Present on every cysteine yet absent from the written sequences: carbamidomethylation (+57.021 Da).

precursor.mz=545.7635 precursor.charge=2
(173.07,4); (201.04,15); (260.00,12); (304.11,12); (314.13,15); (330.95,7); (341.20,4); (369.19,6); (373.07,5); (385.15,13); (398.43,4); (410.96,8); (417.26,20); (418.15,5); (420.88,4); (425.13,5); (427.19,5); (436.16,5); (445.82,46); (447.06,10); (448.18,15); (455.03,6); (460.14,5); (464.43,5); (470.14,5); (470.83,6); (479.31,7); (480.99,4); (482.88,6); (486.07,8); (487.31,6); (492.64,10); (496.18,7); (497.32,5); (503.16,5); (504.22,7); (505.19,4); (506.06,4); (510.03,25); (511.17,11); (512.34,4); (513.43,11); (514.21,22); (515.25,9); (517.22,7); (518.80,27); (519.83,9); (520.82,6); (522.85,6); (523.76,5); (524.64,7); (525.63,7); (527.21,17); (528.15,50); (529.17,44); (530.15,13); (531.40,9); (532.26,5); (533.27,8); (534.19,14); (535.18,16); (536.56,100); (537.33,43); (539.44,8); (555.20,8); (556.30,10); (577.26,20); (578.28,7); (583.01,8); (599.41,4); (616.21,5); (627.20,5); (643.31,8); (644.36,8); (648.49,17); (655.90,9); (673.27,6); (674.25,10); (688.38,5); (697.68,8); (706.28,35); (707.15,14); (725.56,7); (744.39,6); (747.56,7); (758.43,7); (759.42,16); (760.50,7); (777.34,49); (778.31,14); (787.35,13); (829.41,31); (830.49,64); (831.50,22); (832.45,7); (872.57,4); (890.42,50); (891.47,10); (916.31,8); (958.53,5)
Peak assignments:
304.11: y2
417.26: y3
577.26: y4
706.28: y5
777.34: y6
890.42: y7
445.82: y7²⁺
201.04: b2
314.13: b3
385.15: b4
514.21: b5
674.25: b6
787.35: b7
916.31: b8
688.38: y5-H2O
496.18: b5-H2O
173.07: a2
536.56: prec-H2O²⁺
418.15: y3 M+1
515.25: b5 M+1
578.28: y4 M+1
707.15: y5 M+1
778.31: y6 M+1
891.47: y7 M+1
Possible sequences:
1. AELAECLER 99%
Modified residues: only the fixed ones
Formula: C44H75N13O17S
Calculated monoisotopic mass: 1089.5125 Da
Precursor mass error: -0.0 ppm
Bond coverage: 7 of 8
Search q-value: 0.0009
Precursor neutral mass: 1089.512 Da

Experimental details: Proteins were proteolysed with trypsin. The data were collected using CID fragmentation. Fragment m/z values are accurate only to about 0.5.